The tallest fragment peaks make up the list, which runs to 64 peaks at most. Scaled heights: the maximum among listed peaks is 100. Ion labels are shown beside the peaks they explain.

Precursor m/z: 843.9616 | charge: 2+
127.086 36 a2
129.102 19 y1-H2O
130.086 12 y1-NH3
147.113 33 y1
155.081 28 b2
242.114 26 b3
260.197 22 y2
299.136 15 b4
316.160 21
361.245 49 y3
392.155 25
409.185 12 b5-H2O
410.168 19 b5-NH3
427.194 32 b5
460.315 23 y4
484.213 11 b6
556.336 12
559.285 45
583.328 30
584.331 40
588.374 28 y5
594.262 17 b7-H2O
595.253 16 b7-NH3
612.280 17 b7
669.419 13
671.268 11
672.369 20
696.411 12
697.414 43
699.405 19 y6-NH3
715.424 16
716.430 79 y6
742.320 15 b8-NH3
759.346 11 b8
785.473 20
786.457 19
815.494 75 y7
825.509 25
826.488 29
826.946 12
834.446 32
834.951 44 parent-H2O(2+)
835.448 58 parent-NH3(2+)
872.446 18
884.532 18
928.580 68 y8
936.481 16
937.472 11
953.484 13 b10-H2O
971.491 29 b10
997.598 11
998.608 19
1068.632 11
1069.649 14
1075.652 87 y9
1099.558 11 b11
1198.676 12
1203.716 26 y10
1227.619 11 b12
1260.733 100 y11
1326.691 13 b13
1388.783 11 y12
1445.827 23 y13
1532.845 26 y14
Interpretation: GPSGQGQFLVQQVTLK (firm, 99%)
PTMs: none
Formula: C75H123N21O23
Precursor error: -0.8 ppm
Matched intensity: 67%
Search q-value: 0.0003
Source protein: Mannosyl-oligosaccharide glucosidase (Mogs, O88941)
Observed mass: 1685.909 Da
Order taken from the database: G1-P2

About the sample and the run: The sample originates from Rattus norvegicus. Sample details: material: decellularized polycaprolactone fiber reinforced biotube. Proteins were proteolysed with trypsin. Instrument and fragmentation method: Orbitrap Fusion, HCD.